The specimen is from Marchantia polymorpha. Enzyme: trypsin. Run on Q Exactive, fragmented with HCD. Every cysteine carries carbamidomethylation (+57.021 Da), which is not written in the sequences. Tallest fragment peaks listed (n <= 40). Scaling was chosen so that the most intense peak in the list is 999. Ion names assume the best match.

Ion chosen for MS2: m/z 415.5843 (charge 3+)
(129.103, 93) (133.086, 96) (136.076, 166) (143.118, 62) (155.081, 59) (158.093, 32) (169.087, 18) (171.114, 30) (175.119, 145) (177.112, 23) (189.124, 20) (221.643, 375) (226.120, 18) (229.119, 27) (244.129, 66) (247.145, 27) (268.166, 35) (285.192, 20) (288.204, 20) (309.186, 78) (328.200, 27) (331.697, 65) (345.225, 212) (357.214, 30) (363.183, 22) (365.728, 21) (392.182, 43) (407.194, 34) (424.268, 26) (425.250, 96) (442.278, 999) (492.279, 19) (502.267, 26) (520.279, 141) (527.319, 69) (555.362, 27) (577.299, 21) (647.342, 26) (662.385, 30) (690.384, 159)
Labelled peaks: 175.119 is y(1); 288.204 is y(2); 345.225 is y(3); 442.278 is y(4); 221.643 is y(4)^2+; 555.362 is y(5); 171.114 is b(2); 527.319 is b(5); 690.384 is b(6); 158.093 is y(1)-NH3; 328.200 is y(3)-NH3; 424.268 is y(4)-H2O; 425.250 is y(4)-NH3; 143.118 is a(2); 662.385 is a(6); 155.081 is internal PG; 229.119 is internal DL; 244.129 is internal KD; 268.166 is internal IPG; 357.214 is internal KDL; 392.182 is internal DLY; 520.279 is internal KDLY; 136.076 is imm Y
Top hit: AVKDLYIPGLR
P(correct): 99%
PTMs: none
Formula: C58H97N15O15
Monoisotopic mass: 1243.7289 Da
Mass error: +1.8 ppm
Intensity explained: 82%
Cleavages seen: 7 of 10